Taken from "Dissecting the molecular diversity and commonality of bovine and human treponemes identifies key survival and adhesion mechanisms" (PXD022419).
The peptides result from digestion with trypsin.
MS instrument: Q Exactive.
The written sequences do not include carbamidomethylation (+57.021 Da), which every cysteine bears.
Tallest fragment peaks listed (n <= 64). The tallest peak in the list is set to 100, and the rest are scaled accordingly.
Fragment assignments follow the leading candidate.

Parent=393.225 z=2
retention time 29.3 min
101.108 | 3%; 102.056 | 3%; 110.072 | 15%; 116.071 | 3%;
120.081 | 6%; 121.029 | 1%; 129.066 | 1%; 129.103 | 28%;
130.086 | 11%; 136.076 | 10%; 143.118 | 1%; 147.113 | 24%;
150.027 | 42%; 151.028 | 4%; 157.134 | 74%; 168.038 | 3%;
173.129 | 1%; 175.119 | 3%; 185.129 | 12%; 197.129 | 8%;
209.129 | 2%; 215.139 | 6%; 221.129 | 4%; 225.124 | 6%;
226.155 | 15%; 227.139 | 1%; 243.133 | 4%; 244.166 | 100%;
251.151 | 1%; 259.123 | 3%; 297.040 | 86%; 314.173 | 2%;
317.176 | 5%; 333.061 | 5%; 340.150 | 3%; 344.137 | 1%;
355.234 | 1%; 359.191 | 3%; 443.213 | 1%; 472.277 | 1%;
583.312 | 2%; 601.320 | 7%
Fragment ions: imm. K 101.108; imm. E 102.056; y1-H2O+ 129.103; y1-NH3+ 130.086; y1+ 147.113; a2+ 157.134; b2+ 185.129; int. IE-CO 215.139; int. IE-H2O 225.124; y2-H2O+ 226.155; y2-NH3+ 227.139; int. IE 243.133; y2+ 244.166; b3+ 314.173; y3+ 359.191; y4+ 472.277; y5-H2O+ 583.312; y5+ 601.320
Peptide: AIEIDPK [0.90]; alternatively ALELDPK [0.10]
Mods: none
Matched intensity: 59%
Bond coverage: 5 of 6
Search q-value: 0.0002
Measured neutral mass: 784.435 Da
Order not shown by the fragments: A1-I2